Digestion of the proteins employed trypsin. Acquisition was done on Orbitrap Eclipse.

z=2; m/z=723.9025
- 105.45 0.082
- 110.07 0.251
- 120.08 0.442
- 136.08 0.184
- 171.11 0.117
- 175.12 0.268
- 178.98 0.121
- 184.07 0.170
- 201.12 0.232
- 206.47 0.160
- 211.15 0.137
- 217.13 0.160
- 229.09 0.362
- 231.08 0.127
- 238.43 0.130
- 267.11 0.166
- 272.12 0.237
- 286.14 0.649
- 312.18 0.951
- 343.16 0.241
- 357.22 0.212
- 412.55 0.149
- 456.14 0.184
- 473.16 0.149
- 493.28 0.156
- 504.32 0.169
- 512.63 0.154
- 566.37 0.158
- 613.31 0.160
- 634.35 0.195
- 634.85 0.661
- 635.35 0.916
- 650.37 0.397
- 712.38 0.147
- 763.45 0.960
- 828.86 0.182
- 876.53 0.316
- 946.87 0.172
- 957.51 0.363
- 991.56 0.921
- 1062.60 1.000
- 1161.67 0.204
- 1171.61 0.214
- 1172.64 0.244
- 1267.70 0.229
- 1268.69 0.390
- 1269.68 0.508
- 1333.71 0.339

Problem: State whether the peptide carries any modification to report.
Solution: None to report.

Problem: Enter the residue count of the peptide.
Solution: Number of residues: 13.

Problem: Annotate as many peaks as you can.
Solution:
| m/z | ion |
|---|---|
| 175.12 | y1 |
| 650.37 | y5 |
| 763.45 | y6 |
| 876.53 | y7 |
| 991.56 | y8 |
| 1062.60 | y9 |
| 1161.67 | y10 |
| 1333.71 | y12 |
| 171.11 | b2 |
| 286.14 | b3 |
| 272.12 | internal GDV |
| 343.16 | internal GDVA |
| 120.08 | F immonium |

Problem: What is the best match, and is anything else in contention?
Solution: IGDVADILSIQFR (99%)

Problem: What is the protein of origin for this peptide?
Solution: Aminopeptidase n, putative (TGME49_224460, S8EU57), residues 421 to 433.

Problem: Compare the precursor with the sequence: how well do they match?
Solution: The calculated m/z equals 723.9012; accordingly, the error equals +1.8 ppm.